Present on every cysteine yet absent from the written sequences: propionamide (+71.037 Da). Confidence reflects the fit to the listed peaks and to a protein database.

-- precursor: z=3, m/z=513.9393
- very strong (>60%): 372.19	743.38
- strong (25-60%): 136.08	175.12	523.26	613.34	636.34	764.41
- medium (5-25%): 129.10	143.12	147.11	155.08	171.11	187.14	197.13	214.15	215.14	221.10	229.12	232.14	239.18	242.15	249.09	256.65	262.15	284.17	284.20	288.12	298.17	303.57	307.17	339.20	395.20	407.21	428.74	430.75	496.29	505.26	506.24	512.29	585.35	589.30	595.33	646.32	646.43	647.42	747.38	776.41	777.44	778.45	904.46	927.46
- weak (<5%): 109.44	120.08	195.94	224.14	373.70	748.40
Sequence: RINQTYQLQYGR [0.99]
PTMs: none
Chemical formula: C67H106N22O20
Calculated monoisotopic mass: 1538.7954 Da
Intensity explained: 46%
Cleavages seen: 8 of 11
Source protein: Annexin A4 (ANXA4, P13214)
Neutral mass: 1538.796 Da
Order not fixed by the main ion series: R1-Q4
Ion assignments:
y1 +R 175.12
y2 +G 232.14
y3 +Y 395.20
y4 +Q 523.26
y5 +L 636.34
y6 +Q 764.41
y7 +Y 927.46
b4 512.29
b4^2+ 256.65
b5 +T 613.34
b5^2+ 307.17
b6 +Y 776.41
b7 +Q 904.46
y4-NH3 506.24
y6-NH3 747.38
b5-H2O 595.33
b5-H2O^2+ 298.17
b10-NH3^2+ 646.32
a5 585.35
int(QL-CO) 214.15
int(QL) 242.15
immonium Y 136.08

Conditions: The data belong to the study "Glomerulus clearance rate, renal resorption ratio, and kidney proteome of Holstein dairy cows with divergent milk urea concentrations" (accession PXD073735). Source species: Bos taurus. Sample conditions: strain: German Holstein; material: kidney cortex and medulla; medium: total mixed ration, 15% crude protein. Proteins were cut into peptides with trypsin. The data come from Q Exactive HF.